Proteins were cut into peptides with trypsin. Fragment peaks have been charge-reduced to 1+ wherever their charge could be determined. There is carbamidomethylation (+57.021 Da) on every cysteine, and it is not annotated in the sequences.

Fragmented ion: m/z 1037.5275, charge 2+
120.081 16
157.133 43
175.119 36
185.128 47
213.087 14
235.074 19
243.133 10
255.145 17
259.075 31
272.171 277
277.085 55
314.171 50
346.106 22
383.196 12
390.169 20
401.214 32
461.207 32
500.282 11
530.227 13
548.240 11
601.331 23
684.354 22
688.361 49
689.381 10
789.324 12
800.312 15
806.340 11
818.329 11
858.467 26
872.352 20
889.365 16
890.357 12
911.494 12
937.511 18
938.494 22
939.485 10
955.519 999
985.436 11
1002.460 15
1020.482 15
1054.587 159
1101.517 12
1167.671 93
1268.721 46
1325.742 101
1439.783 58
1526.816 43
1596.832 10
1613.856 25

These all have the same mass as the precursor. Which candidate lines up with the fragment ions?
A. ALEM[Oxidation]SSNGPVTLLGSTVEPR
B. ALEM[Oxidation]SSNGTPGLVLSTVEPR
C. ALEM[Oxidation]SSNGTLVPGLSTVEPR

C, peptide ALEM[Oxidation]SSNGTLVPGLSTVEPR. Compare the matched b and y ions: 18 for A, 17 for B and 20 for C.

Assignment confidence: 0.99
Ion assignments: y1 at 175.119 | y2 at 272.171 | y3 at 401.214 | y4 at 500.282 | y5 at 601.331 | y6 at 688.361 | y8 at 858.467 | y9 at 955.519 | y10 at 1054.587 | y11 at 1167.671 | y12 at 1268.721 | y13 at 1325.742 | y14 at 1439.783 | y15 at 1526.816 | y16 at 1613.856 | b2 at 185.128 | b3 at 314.171 | b4 at 461.207 | b5 at 548.240 | b8 at 806.340 | y2-NH3 at 255.145 | y9-H2O at 937.511 | y9-NH3 at 938.494 | y16-NH3 at 1596.832 | b5-H2O at 530.227 | b9-H2O at 889.365 | b9-NH3 at 890.357 | b10-H2O at 1002.460 | b11-H2O at 1101.517 | a2 at 157.133 | internal M[Oxidation]S at 235.074 | internal LE at 243.133 | internal EM[Oxidation]-H2O at 259.075 | internal EM[Oxidation] at 277.085 | internal LEM[Oxidation] at 390.169